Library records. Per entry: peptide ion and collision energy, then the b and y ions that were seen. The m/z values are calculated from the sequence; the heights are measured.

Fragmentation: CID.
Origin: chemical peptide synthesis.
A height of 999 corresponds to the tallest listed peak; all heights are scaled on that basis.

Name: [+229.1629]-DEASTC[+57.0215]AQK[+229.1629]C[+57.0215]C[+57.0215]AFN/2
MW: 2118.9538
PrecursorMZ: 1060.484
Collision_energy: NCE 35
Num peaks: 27
345.20 230 b1+
474.24 280 b2+
511.20 10 y4+
545.28 210 b3+
614.29 50 y8++
632.31 160 b4+
671.23 30 y5+
725.37 280 b9++
733.36 140 b5+
805.39 320 b10++
885.40 629 b11++
888.39 30 y13++
893.39 200 b6+
920.92 999 b12++
964.42 220 b7+
994.46 729 b13++
1028.49 280 y6+
1092.48 280 b8+
1156.54 90 y7+
1227.58 130 y8+
1387.61 110 y9+
1449.74 160 b9+
1488.66 80 y10+
1575.69 120 y11+
1609.77 20 b10+
1646.73 110 y12+
1775.77 100 y13+

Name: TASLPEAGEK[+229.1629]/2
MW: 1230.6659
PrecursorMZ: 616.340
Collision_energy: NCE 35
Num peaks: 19
260.12 50 b3+
373.21 60 b4+
376.28 100 y1+
430.24 609 y6++
470.26 10 b5+
486.78 140 y7++
505.32 50 y2+
530.30 120 y8++
562.34 250 y3+
565.82 10 y9++
599.30 30 b6+
633.38 110 y4+
670.34 60 b7+
727.36 20 b8+
762.42 40 y5+
856.40 30 b9+
859.47 999 y6+
972.56 10 y7+
1059.59 20 y8+

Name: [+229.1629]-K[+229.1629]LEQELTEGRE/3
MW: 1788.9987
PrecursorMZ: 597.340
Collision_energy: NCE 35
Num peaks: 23
294.22 60 b1++
350.76 90 b2++
361.18 430 y3+
415.28 440 b3++
479.31 200 b4++
490.23 60 y4+
543.83 849 b5++
545.75 30 y9++
587.43 40 b1+
591.27 190 y5+
600.37 120 b6++
650.90 340 b7++
704.36 200 y6+
715.42 999 b8++
743.93 150 b9++
821.98 10 b10++
829.55 40 b3+
833.40 110 y7+
957.61 10 b4+
961.46 130 y8+
1086.66 20 b5+
1090.50 40 y9+
1203.59 30 y10+

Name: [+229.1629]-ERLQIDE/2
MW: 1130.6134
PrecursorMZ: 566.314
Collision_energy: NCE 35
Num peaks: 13
263.09 30 y2+
359.21 30 b1+
376.17 10 y3+
378.73 80 b4++
387.21 20 y6++
435.27 130 b5++
492.79 999 b6++
504.23 10 y4+
515.31 50 b2+
628.40 20 b3+
756.46 20 b4+
773.42 30 y6+
869.54 20 b5+

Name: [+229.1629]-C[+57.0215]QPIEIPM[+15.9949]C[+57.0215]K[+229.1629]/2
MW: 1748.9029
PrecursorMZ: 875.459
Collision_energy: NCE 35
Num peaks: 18
376.28 60 y1+
390.20 220 b1+
518.26 460 b2+
536.31 100 y2+
615.31 30 b3+
683.34 20 y3+
728.40 220 b4+
780.39 749 y4+
857.44 649 b5+
893.48 150 y5+
970.52 999 b6+
1022.52 110 y6+
1067.58 20 b7+
1135.61 20 y7+
1214.61 30 b8+
1232.66 360 y8+
1360.72 40 y9+
1374.64 10 b9+

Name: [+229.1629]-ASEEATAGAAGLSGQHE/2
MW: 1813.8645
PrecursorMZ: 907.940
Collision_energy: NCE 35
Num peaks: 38
285.12 180 y2+
301.21 40 b1+
388.24 40 b2+
413.18 10 y3+
435.21 50 y9++
470.20 110 y4+
499.24 20 y11++
517.28 200 b3+
549.76 20 y12++
557.23 360 y5+
585.28 20 y13++
646.32 380 b4+
649.80 30 y14++
670.32 140 y6+
714.32 90 y15++
717.36 320 b5+
727.34 390 y7+
757.84 30 y16++
798.37 380 y8+
818.41 360 b6+
834.41 999 b16++
869.41 140 y9+
889.45 669 b7+
926.43 270 y10+
946.47 360 b8+
997.47 190 y11+
1017.51 679 b9+
1088.54 629 b10+
1098.52 190 y12+
1145.56 380 b11+
1169.55 200 y13+
1258.65 509 b12+
1298.60 100 y14+
1345.68 230 b13+
1402.70 90 b14+
1427.64 40 y15+
1514.67 100 y16+
1530.76 579 b15+